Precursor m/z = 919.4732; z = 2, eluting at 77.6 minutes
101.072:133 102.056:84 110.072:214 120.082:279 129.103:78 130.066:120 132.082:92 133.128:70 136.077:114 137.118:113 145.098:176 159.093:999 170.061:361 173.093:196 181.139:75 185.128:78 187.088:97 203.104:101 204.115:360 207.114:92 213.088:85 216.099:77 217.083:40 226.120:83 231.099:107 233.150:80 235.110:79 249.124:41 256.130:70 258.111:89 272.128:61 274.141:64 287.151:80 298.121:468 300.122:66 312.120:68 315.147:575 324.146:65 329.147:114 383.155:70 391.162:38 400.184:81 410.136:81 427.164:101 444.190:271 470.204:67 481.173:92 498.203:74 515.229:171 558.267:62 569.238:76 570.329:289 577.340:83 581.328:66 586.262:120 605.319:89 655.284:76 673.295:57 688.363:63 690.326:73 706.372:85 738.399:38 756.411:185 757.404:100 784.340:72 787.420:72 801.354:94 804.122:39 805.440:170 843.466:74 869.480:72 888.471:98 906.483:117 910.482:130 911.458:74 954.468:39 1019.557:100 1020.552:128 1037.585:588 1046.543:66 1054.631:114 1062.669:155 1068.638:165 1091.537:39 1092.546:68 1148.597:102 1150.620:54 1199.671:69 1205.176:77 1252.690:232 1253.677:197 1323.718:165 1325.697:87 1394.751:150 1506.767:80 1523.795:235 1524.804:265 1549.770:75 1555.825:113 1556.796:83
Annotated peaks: 101.072 -> imm. Q, 102.056 -> imm. E, 110.072 -> imm. H, 159.093 -> imm. W, 185.128 -> int. AL, 216.099 -> int. SQ, 226.120 -> int. QP, 233.150 -> y2, 258.111 -> int. QE, 272.128 -> int. EAA, 287.151 -> a2, 298.121 -> b2-NH3, 315.147 -> b2, 324.146 -> int. WH, 329.147 -> int. QEA, 400.184 -> int. QEAA, 427.164 -> b3-NH3, 444.190 -> b3, 498.203 -> b4-NH3, 515.229 -> b4, 558.267 -> a5, 569.238 -> b5-NH3, 570.329 -> y5, 586.262 -> b5, 605.319 -> int. PALWH, 655.284 -> b6-H2O, 673.295 -> b6, 706.372 -> int. PALWHT, 738.399 -> y6-H2O, 756.411 -> y6, 784.340 -> b7-NH3, 801.354 -> b7, 869.480 -> y7, 910.482 -> parent-H2O++, 1019.557 -> y9-H2O, 1020.552 -> y9-H2O 13C, 1037.585 -> y9, 1148.597 -> y10-NH3, 1252.690 -> y11, 1323.718 -> y12, 1394.751 -> y13, 1506.767 -> y14-NH3, 1523.795 -> y14, 1524.804 -> y14 13C
Shortlist:
1. WQEAASQPALWHTVTL [99%]
Mods: none; Formula: C85H124N22O24; Precursor mass error: +8.7 ppm; Explained intensity: 56%; Backbone bonds with an ion: 10 of 15; Protein: F-box/LRR-repeat protein 6 (FBXL6, Q8N531); Position in protein: 147-162; Taxon: Homo sapiens; Precursor neutral mass: 1836.932 Da

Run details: This one is from Homo sapiens. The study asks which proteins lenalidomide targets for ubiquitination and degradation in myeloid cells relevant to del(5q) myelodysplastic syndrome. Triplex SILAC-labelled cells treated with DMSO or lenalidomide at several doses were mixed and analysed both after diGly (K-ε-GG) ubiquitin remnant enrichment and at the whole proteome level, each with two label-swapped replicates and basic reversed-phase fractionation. Sample details: extract: whole proteome; method: triplex SILAC (light/medium/heavy), basic reversed-phase fractionation, Q Exactive; silac mix: light DMSO, medium lenalidomide 1 uM, heavy lenalidomide 10 uM; fraction: 16. Fragmentation mode: HCD.